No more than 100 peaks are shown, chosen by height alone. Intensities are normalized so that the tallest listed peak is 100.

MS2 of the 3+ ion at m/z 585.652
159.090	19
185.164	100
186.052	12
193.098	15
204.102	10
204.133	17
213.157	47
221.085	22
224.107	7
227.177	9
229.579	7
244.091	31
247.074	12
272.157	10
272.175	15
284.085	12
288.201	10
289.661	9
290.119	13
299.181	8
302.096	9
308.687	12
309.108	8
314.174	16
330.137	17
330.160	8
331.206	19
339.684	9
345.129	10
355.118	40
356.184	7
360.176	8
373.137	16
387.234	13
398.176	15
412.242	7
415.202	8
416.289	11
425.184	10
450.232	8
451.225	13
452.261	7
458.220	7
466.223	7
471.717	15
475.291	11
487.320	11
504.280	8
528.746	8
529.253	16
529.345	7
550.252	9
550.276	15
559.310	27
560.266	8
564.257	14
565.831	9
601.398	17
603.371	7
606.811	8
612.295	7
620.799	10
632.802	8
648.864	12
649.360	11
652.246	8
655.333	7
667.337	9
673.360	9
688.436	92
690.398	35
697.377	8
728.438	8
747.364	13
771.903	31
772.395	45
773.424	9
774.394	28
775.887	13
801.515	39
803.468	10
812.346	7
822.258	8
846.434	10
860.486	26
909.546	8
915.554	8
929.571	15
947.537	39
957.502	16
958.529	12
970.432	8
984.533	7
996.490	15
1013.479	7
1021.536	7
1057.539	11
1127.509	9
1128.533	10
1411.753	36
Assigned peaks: y2 +GK = 204.133, y4 +LV = 416.289, y5 +A = 487.320, y6(2+) +E = 308.687, y10 = 984.533, y13(2+) +GVR = 648.864, y14 +D = 1411.753, y15(2+) +M = 771.903, b2 +VL = 213.157, y14-H2O(2+) = 697.377, a2 = 185.164, y13(2+) iso1 = 649.360
Best hit: VLMDGVRPSSPEALVGK - high, 99%
PTMs: none | Molecular formula: C76H131N21O24S | Backbone bonds with an ion: 8 of 16 | Protein: Complement C3 (C3, P01026) | Species: Rattus norvegicus | Observed mass: 1753.934 Da | Order not shown by the fragments: V1-L2, G5-R7, P8-P11, L14-V15, G16-K17

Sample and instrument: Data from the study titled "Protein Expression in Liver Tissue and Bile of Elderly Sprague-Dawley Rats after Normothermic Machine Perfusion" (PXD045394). The biological source of the sample is Rattus norvegicus. Experimental condition: strain: Sprague-Dawley; material: liver tissue. Enzyme used for proteolysis: trypsin. Instrument for these spectra: impact II.